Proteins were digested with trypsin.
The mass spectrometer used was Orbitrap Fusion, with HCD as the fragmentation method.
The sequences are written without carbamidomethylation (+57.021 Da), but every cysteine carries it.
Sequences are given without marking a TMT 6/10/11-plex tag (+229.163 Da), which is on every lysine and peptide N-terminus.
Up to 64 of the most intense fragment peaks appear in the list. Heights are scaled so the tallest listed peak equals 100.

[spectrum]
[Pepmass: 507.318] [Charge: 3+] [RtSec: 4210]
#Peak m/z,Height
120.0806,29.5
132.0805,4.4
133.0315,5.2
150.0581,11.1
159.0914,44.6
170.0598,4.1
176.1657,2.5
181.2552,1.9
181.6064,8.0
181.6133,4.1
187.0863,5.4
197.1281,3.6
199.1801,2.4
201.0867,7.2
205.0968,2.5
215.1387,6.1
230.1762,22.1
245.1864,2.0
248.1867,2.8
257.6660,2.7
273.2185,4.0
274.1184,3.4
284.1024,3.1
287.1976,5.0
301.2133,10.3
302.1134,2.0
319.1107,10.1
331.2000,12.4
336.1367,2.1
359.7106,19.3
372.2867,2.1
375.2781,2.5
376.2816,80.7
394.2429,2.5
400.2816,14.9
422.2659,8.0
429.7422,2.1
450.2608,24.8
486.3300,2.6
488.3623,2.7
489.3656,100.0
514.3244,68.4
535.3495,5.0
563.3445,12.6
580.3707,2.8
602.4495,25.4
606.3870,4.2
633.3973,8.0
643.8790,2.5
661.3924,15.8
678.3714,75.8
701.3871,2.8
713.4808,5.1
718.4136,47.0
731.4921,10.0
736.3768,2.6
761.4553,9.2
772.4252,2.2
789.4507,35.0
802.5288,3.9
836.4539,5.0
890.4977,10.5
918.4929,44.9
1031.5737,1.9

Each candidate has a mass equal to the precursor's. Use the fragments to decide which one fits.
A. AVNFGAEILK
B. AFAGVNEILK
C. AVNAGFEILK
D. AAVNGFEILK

AVNFGAEILK, labeled A. For the b and y ions, the match counts are 14 for A, 9 for B, 11 for C and 9 for D.

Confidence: almost certain, 99%
Peak identities: F immonium = 120.0806 | int. AE = 201.0867 | int. FG = 205.0968 | y2(2+) = 245.1864 | a1 = 273.2185 | b1 = 301.2133 | a2 = 372.2867 | y1 = 376.2816 | b2 = 400.2816 | a3 = 486.3300 | y2 = 489.3656 | b3 = 514.3244 | y3 = 602.4495 | a4 = 633.3973 | b4 = 661.3924 | b5-NH3 = 701.3871 | y4-H2O = 713.4808 | b5 = 718.4136 | y4 = 731.4921 | a6 = 761.4553 | b6-NH3 = 772.4252 | b6 = 789.4507 | y5 = 802.5288 | a7 = 890.4977 | b7 = 918.4929 | b8 = 1031.5737